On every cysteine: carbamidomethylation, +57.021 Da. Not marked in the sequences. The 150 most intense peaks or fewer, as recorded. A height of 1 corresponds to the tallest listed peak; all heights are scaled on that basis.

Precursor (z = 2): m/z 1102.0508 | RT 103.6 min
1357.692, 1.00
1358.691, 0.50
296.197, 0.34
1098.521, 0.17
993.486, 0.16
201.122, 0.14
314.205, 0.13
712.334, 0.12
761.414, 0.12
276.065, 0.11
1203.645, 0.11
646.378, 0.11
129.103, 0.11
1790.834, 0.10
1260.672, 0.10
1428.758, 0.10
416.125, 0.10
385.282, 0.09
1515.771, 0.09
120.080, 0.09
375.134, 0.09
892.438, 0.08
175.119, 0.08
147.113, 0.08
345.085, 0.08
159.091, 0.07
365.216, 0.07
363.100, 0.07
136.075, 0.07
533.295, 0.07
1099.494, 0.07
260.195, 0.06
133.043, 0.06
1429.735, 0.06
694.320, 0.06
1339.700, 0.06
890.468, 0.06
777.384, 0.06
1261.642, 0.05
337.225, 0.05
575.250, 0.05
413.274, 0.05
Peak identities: y_1 +K (147.113); y_2 +L (260.195); y_5 +TGD (533.295); y_6 +L (646.378); y_7 +D (761.414); y_8 +M (892.438); y_9 +T (993.486); y_11 +PI (1203.645); y_12 +G (1260.672); y_13 +P (1357.692); y_14 +A (1428.758); y_15 +S (1515.771); y_17 +CD (1790.834); b_2 +LS (201.122); b_3 +L (314.205); b_4 +V (413.274); y_1-H2O (129.103); y_13-H2O (1339.700); b_3-H2O (296.197); a_4 (385.282); int CD (276.065); int CDS-H2O (345.085); int CDS (363.100); int PGPI (365.216); int VCD (375.134); imm C(cam) (133.043); y_13 isotope (1358.691)
First choice: LSLVCDSAPGPITMDLTGDLK
Chance of being right: 0.99
PTMs: only the fixed ones; Theoretical neutral mass: 2202.0912 Da; Matched intensity: 78%; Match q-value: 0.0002; Source protein: Rho GDP dissociation inhibitor beta (Arhgdib, A0A8I5ZXI2); Organism: Rattus norvegicus; Residues whose order the peaks leave open: L1-S2, C5-D6, P11-I12, T17-D19

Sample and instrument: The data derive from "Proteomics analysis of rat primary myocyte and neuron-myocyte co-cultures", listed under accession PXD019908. The sample was sourced from Rattus norvegicus. Sample details: material: neonatal cardiomyocyte and sympathetic neuron co-culture cells; treatment: co-culture with sympathetic stellate neurons. The protease here was trypsin. What were the spectra measured on? Q Exactive.